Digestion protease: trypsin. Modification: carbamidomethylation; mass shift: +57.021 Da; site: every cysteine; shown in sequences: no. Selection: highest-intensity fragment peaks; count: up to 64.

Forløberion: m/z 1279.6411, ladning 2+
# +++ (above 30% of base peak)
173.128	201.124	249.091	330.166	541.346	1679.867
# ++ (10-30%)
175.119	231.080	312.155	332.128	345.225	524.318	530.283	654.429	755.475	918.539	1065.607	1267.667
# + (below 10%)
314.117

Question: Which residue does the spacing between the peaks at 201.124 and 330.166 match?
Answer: The spacing comes out at 129.042. That corresponds to glutamate (E), residue mass 129.043.

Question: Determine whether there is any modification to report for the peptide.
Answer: Yes, the peptide bears oxidation on M6.

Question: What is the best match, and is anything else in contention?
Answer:
  SLEVTM[Oxidation]TTPESVSDFYTLPVGIR: confident, 99%

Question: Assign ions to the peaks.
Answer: {"175.119": "y(1)", "345.225": "y(3)", "541.346": "y(5)", "654.429": "y(6)", "755.475": "y(7)", "918.539": "y(8)", "1065.607": "y(9)", "1267.667": "y(11)", "1679.867": "y(15)", "201.124": "b(2)", "330.166": "b(3)", "530.283": "b(5)", "524.318": "y(5)-17", "312.155": "b(3)-18", "173.128": "a(2)", "231.080": "int. TM[Oxidation]-18", "249.091": "int. TM[Oxidation]"}

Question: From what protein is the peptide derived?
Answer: Beta-glucuronidase (Gusb, P06760), residues 301 to 323.

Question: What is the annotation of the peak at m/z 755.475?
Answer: mz=755.475; ion=y(7); description=the last 7 residues (TLPVGIR), charge 1+

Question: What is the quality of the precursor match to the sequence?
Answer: The theoretical m/z is 1279.6384, which gives an error of +2.1 ppm.

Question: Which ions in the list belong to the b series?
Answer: b2, b3 and b5.